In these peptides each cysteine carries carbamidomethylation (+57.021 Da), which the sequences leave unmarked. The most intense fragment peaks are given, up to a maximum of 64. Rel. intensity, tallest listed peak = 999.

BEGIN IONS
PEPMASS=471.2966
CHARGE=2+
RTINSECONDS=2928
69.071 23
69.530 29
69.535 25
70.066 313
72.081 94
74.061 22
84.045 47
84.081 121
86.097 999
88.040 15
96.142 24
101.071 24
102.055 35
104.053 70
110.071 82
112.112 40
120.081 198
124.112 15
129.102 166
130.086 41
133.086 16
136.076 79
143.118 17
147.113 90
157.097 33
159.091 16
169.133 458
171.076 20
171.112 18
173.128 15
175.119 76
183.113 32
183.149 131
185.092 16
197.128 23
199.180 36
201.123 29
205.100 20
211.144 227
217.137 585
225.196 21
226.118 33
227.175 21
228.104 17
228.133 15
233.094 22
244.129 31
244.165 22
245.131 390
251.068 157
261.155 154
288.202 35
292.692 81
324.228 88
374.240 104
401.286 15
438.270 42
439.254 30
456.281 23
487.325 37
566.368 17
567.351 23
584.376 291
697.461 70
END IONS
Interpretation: LMIPLINK (prob. 50%); or LMIPLLNK (prob. 50%)
Precursor neutral mass: 940.579 Da
Explained peaks (first sequence): immonium P 70.066 | immonium K-NH3 84.081 | immonium L/I 86.097 | immonium M 104.053 | y1-H2O 129.102 | y1-NH3 130.086 | y1 147.113 | int IP-CO 183.149 | int LI-CO 199.180 | int IP 211.144 | a2 217.137 | int LI 227.175 | int IN 228.133 | y2-NH3 244.129 | y4^2 244.165 | b2 245.131 | y2 261.155 | y5^2 292.692 | int IPL 324.228 | y3 374.240 | int PLIN 438.270 | y4 487.325 | y5-NH3 567.351 | y5 584.376 | y6 697.461

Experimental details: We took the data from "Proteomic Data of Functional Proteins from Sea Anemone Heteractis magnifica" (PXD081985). Experimental condition: organism: Heteractis magnifica; material: tentacle tissue. Protease for the digest: trypsin. Fragmentation by HCD; spectra measured on Q Exactive.